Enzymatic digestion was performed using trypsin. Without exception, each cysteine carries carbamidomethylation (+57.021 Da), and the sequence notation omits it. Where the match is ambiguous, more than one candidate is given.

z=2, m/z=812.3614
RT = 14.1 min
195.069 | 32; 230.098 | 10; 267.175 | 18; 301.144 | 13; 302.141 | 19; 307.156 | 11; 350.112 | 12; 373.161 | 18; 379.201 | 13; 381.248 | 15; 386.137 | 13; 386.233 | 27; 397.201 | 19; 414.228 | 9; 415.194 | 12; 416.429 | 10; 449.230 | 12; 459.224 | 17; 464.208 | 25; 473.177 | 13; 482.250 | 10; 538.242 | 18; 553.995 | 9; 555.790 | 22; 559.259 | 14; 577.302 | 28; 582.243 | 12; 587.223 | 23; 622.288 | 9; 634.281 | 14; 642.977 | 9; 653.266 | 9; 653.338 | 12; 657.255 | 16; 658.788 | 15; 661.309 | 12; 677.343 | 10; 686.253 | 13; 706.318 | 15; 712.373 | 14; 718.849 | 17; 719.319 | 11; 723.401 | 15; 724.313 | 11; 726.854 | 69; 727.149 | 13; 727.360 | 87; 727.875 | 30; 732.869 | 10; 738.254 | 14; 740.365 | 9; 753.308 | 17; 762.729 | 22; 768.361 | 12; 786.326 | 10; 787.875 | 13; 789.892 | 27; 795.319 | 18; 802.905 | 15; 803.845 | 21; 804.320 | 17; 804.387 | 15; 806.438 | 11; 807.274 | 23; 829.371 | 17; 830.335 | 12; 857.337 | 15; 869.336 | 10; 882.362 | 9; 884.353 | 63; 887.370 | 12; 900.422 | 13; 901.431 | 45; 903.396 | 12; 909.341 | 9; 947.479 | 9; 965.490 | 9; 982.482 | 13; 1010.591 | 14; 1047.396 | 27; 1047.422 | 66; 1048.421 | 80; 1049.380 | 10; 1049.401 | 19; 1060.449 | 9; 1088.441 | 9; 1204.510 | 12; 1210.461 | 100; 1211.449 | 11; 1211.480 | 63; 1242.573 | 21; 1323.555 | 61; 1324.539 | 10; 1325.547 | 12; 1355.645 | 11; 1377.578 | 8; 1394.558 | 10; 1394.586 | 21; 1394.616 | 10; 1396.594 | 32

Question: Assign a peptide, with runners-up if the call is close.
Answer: TQAIYYCWFEDK
Est. probability: 98%
Alternatives: nothing close

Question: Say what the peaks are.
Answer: [(301.144, "b3+"), (397.201, "b4-NH3+"), (414.228, "b4+"), (538.242, "y4+"), (577.302, "b5+"), (706.318, "y5-H2O+"), (724.313, "y5+"), (740.365, "b6+"), (753.308, "y11-NH3++"), (803.845, "prec-NH3++"), (882.362, "b7-H2O+"), (884.353, "y6+"), (1047.422, "y7+"), (1048.421, "y7+ iso1"), (1210.461, "y8+"), (1323.555, "y9+"), (1377.578, "y10-NH3+"), (1394.616, "y10+")]

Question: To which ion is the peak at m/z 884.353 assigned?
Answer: m/z 884.353 is identified as y6+, representing the last 6 residues (CWFEDK), charge 1+.

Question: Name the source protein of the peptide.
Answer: Cilia- and flagella-associated protein 251 (Cfap251, E9Q743), residues 565 to 576.

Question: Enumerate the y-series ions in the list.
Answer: y4, y5, y6, y7, y8, y9 and y10.